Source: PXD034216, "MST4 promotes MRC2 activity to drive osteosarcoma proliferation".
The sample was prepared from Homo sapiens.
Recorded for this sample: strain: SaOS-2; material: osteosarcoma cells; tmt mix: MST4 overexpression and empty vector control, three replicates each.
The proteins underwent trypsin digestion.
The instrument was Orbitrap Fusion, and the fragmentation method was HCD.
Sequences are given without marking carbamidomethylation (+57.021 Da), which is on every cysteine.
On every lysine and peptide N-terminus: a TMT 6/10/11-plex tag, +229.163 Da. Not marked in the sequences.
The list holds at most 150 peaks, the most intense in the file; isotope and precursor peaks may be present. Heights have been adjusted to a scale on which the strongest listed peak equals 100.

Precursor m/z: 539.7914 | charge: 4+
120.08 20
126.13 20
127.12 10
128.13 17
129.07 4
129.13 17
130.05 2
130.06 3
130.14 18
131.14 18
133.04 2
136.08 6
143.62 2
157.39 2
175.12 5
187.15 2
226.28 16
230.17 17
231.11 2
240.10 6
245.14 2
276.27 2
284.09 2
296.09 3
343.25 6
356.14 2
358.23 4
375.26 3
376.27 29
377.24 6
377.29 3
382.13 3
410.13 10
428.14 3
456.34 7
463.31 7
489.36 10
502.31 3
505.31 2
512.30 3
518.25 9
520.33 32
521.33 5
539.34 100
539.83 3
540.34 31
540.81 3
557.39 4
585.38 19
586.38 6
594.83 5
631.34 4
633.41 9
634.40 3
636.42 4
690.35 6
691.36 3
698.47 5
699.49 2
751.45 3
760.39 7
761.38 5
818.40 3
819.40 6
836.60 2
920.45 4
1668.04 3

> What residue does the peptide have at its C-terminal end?
Lysine (K)

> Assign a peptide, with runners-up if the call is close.
QCIELEQQFDFLK
ID confidence: 99%
Lower-ranked matches: none in contention

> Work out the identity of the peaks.
376.27: y1+, 489.36: y2+, 636.42: y3+, 751.45: y4+, 358.23: b1+, 518.25: b2+, 631.34: b3+, 760.39: b4+, 120.08: imm(F), 133.04: imm(C(cam)), 230.17: cleaved tag, 126.13: reporter ion, 127.12: reporter ion, 128.13: reporter ion, 129.13: reporter ion, 130.14: reporter ion, 131.14: reporter ion, 761.38: b4+ isotope

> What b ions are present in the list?
b1, b2, b3 and b4.

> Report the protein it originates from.
Dr1-associated corepressor (DRAP1, Q14919), residues 72 to 84.

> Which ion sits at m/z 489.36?
The ion observed at m/z 489.36 is y2+. It represents the last 2 residues (LK), charge 1+.